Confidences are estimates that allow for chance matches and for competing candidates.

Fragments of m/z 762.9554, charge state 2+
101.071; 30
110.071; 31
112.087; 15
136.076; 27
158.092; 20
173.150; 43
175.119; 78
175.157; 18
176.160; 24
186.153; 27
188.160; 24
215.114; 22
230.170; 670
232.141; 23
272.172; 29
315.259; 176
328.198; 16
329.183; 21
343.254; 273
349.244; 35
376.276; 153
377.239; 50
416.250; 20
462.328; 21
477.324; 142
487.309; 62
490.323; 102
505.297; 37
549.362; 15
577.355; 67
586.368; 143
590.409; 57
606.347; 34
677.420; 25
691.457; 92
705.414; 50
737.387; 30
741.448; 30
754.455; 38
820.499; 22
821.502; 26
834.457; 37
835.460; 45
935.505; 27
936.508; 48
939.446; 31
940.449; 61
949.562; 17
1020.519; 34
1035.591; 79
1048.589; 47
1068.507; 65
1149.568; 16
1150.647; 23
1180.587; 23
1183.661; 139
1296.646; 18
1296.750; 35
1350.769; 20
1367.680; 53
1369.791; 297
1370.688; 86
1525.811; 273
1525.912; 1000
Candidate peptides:
  [+229.1629]-IFSQETLTK[+229.1629] [confident]
PTMs: a TMT 6/10/11-plex tag on the N-terminus and a TMT 6/10/11-plex tag on K9
Calculated mass: 1523.8965 Da
Precursor mass error: -0.2 ppm
Matched intensity: 39%
Bonds covered: 8 of 8
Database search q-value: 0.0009
Assignments: 376.276 is y1 +K[+229.1629]; 477.324 is y2 +T; 590.409 is y3 +L; 691.457 is y4 +T; 820.499 is y5 +E; 1035.591 is y7 +SQ; 343.254 is b1 +[+229.1629]-I; 490.323 is b2 +F; 577.355 is b3 +S; 705.414 is b4 +Q; 834.457 is b5 +E; 935.505 is b6 +T; 1048.589 is b7 +L; 315.259 is a1; 462.328 is a2; 549.362 is a3; 677.420 is a4; 101.071 is Imm-Q; 230.170 is intact tag

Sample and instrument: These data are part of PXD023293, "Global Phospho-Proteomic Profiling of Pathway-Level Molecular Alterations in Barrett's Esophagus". organism=Homo sapiens. Experimental condition: material: esophageal biopsy; multiplexed: Barrett's esophagus, paired adjacent normal and non-Barrett's control biopsies. The sample was digested using trypsin. Spectrometer: Q Exactive HF-X. Multiply charged fragments may be listed at their singly charged m/z, since the data were charge-deconvoluted.